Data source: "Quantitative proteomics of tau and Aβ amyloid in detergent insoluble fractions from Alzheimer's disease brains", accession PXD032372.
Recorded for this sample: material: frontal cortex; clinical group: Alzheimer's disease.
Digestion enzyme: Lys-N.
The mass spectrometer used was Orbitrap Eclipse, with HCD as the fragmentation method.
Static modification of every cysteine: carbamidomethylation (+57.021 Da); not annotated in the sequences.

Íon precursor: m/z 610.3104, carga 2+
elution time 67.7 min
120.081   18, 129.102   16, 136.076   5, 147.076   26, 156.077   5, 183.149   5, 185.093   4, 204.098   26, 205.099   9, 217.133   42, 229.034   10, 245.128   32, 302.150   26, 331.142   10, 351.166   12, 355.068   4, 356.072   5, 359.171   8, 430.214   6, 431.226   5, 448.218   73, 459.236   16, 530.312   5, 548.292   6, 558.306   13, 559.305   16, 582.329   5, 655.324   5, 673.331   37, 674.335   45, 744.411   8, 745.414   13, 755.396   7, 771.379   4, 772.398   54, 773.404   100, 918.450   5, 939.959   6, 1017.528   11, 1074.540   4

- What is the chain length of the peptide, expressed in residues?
  It has 12 residues.

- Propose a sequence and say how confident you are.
  KCAVVDVPFGGA
Match probability: 99%

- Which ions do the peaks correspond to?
  y5 (448.218), b7 (772.398), b6 (673.331), y2 (147.076), internal PFG (302.150), y3 (204.098), imm. F (120.081), b4 (459.236), b5 (558.306), y4 (351.166), internal CAV (331.142), internal PFGG (359.171), internal CAVV (430.214), b6-H2O (655.324), a5 (530.312)

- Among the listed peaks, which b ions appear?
  b4, b5, b6 and b7.

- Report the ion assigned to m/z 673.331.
  At m/z 673.331: b6, corresponding to the first 6 residues (KCAVVD), charge 1+.

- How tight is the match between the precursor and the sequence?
  The calculated m/z comes out at 610.3106, for an error of -0.4 ppm.